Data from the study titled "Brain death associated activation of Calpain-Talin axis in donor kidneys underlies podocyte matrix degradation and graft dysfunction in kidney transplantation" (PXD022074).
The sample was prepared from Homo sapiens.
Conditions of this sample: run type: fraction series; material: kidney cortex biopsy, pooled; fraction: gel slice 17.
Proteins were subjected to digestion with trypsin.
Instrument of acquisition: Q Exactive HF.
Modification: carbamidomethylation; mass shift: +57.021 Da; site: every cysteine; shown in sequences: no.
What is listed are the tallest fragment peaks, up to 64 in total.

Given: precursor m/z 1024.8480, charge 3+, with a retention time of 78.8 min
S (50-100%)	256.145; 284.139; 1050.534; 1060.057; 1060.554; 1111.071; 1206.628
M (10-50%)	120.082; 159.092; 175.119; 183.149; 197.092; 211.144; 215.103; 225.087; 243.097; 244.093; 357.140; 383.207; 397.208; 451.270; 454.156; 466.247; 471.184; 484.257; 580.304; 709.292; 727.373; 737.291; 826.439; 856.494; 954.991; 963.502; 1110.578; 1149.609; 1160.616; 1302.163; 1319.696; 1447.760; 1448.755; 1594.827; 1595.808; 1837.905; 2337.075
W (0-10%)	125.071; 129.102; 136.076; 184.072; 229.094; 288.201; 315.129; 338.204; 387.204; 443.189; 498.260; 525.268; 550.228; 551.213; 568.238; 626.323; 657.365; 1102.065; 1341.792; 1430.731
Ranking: {"(ac)-AENNPWVTPIADQFQLGVSHVFEYIR": "medium, 80%", "another sequence or form": "very low, 20%"}
Fragment ions: 1060.554 [y18²⁺+i], 1206.628 [y10], 284.139 [internal PW], 1111.071 [y19²⁺+i], 1060.057 [y18²⁺], 1050.534 [y8], 256.145 [internal PW-CO], 471.184 [b4], 383.207 [internal PWV], 243.097 [b2], 1319.696 [y11], 727.373 [y5], 454.156 [b4-NH3], 175.119 [y1], 397.208 [internal PIAD], 963.502 [y7], 225.087 [b2-H2O], 215.103 [a2], 357.140 [b3], 1110.578 [y19²⁺], 159.092 [imm. W], 826.439 [y6], 183.149 [internal PI-CO], 954.991 [y16²⁺], 1594.827 [y13], 451.270 [y3], 737.291 [b6-NH3], 1447.760 [y12], 244.093 [internal EN], 1149.609 [y9], 211.144 [internal PI], 484.257 [internal PWVT], 580.304 [y4], 120.082 [imm. F], 1837.905 [y15], 551.213 [b5-NH3], 315.129 [internal ADQ], 229.094 [internal NN], 550.228 [b5-H2O], 443.189 [a4], 525.268 [internal PIADQ], 1102.065 [y19-NH3²⁺], 387.204 [internal WVT], 136.076 [imm. Y], 1430.731 [y12-NH3], 568.238 [b5], 288.201 [y2]